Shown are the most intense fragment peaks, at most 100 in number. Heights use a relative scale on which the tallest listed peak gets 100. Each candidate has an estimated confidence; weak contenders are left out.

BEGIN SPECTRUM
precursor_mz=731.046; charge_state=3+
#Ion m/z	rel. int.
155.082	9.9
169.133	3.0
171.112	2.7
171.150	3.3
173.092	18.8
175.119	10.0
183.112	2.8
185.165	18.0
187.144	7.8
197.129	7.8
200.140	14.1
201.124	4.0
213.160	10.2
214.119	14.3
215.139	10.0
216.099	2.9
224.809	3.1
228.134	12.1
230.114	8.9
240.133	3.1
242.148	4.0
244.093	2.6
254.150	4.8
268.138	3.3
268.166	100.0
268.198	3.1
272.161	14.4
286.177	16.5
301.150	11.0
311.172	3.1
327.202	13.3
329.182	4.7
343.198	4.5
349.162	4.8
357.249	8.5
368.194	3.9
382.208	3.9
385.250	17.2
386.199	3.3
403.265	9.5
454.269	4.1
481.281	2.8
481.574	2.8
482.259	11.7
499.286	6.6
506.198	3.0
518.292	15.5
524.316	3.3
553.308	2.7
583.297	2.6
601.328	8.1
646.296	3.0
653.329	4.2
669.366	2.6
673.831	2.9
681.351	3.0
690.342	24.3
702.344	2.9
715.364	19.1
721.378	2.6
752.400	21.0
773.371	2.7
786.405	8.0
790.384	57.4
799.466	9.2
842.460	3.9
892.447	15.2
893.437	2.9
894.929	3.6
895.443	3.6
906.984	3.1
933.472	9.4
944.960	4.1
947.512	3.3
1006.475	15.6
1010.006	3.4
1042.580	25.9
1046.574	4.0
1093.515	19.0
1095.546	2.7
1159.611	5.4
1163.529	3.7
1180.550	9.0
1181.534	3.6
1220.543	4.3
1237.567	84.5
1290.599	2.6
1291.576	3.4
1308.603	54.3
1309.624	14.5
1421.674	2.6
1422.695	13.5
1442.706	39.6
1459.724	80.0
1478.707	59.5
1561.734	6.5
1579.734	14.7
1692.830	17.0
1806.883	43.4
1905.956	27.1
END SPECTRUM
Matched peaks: b3-H2O 268.166, y12 1237.567, y15 1478.707, y16^2 790.384, y13 1308.603, y18 1806.883, y19 1905.956, y6 690.342, y10 1093.515, b2 173.092, int LV-CO 185.165, b4 385.250, y17 1692.830, b3 286.177, y9 1006.475, y4 518.292, y8 892.447, y16 1579.734, int LTG 272.161, int VN 214.119, int NL-CO 200.140, int LVN 327.202, int NL 228.134, b5-NH3 482.259, int LV 213.160, int TL 215.139, b2-H2O 155.082, y3 403.265, y11 1180.550, a4 357.249, int TL-CO 187.144, int TL-H2O 197.129, b5 499.286, y16-H2O 1561.734, int LTG-H2O 254.150, int NLT 329.182, int TGLA 343.198, y12-NH3 1220.543, y19-NH3^2 944.960, int GLA 242.148, y11-NH3 1163.529, y18-H2O^2 894.929, y18-NH3^2 895.443, y20^2 1010.006, y13-NH3 1291.576, int NLT-H2O 311.172, y13-NH3^2 646.296, y14-H2O^2 702.344, int NT 216.099, b5-H2O 481.281, int GL 171.112, y7-H2O 773.371, int DQ 244.093, y14 1421.674, y13-H2O 1290.599
Best match: ATLVNLTGLAGSSNTTGDDQKK 99%
PTMs: none
Formula: C90H155N27O36
Monoisotopic mass: 2190.1128 Da
Intensity explained: 69%
Cleavages seen: 16 of 21
Protein: Fructose-1,6-bisphosphatase (BJF96_g3034, A0A2J8F4M6)

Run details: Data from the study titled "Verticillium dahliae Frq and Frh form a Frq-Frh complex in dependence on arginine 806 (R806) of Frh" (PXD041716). Species: Verticillium dahliae JR2. Experimental condition: strain: JR2; material: mycelium; medium: simulated xylem medium; time: 2 days; extract: GFP pull-down eluate. Peptides were generated by digestion with trypsin. Data were collected on Q Exactive HF. Multiply charged fragments may be listed at their singly charged m/z, since the data were charge-deconvoluted.